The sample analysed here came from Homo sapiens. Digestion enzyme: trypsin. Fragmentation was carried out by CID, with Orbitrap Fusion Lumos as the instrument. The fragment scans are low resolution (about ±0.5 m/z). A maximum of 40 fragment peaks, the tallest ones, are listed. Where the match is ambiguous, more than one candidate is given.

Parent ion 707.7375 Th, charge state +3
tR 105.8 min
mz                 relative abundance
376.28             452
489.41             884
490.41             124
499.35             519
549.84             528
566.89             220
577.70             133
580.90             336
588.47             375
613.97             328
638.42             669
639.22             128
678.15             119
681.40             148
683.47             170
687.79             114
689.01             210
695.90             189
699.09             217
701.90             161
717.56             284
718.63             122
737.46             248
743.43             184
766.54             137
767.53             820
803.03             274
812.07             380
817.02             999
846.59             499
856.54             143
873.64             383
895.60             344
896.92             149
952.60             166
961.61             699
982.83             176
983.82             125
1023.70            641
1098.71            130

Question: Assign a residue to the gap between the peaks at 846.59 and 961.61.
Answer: The peaks are 115.02 apart, matching aspartate (D) with residue mass 115.03.

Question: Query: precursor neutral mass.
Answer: 2120.191 Da, calculated as (m/z − 1.00728) × 3.

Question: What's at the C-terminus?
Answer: Lysine, symbol K.

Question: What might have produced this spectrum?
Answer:
1) [+229.1629]-VGIPIGEGAHDEEVLK[+229.1629], very high, 99%

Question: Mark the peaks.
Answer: 376.28 y1 | 489.41 y2 | 490.41 y2 13C | 499.35 b3 | 549.84 y7(2+) | 580.90 b10(2+) | 588.47 y3 | 613.97 y9(2+) | 638.42 b11(2+) | 701.90 parent-H2O(3+) | 717.56 y4 | 718.63 y4 13C | 766.54 b6 | 767.53 b13(2+) | 803.03 y13-H2O(2+) | 812.07 y13(2+) | 817.02 b14(2+) | 846.59 y5 | 873.64 b15(2+) | 895.60 b7 | 896.92 y15(2+) | 952.60 b8 | 961.61 y6 | 1023.70 b9 | 1098.71 y7

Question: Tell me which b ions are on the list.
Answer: b3, b6, b7, b8, b9, b10, b11, b13, b14 and b15.

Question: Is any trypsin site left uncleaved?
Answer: No missed cleavages.

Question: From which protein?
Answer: Lysine-specific demethylase 3B (KDM3B, Q7LBC6), residues 1573 to 1588.

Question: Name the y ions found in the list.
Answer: y1, y2, y3, y4, y5, y6, y7, y9, y13 and y15.